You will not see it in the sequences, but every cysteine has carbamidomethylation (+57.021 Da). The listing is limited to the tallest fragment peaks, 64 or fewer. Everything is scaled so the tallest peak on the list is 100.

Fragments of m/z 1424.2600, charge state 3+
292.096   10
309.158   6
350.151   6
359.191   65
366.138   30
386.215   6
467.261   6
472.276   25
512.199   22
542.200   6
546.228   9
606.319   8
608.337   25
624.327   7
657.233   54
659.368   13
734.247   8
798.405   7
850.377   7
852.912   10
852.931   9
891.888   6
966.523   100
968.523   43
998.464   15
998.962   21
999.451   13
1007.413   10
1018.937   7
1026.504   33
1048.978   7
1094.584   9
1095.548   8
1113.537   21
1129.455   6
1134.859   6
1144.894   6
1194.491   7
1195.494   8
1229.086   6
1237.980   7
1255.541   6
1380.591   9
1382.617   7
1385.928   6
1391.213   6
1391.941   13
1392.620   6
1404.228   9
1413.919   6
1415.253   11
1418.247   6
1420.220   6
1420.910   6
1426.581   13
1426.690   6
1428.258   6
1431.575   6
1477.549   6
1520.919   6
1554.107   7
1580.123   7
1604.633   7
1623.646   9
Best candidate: APTPVSASSEVSPESQEDSET(+79.97)PAEEDSGS(+79.97)EQPPNSVLPDK
Probability correct: 15%
Also possible: APTPVSASSEVSPESQEDSETPAEEDS(+79.97)GS(+79.97)EQPPNSVLPDK (confidence 10%); APTPVSASSEVSPES(+79.97)QEDSETPAEEDSGS(+79.97)EQPPNSVLPDK (confidence 10%); APTPVSASSEVSPES(+79.97)QEDS(+79.97)ETPAEEDSGSEQPPNSVLPDK (confidence 5%)
Localization is not certain.
Fragment ions under the best match:
359.191 y3
472.276 y4
966.523 y9
1094.584 y10
624.327 b7
798.405 b9
1026.504 b11
1113.537 b12
1426.690 b15
1623.646 y30-H3PO4^2
606.319 b7-H2O
1095.548 b12-H2O
1418.247 precursor-H2O^3
608.337 int PPNSVL

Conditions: Species of origin: Homo sapiens. Enzyme: trypsin. Instrument = autoflex.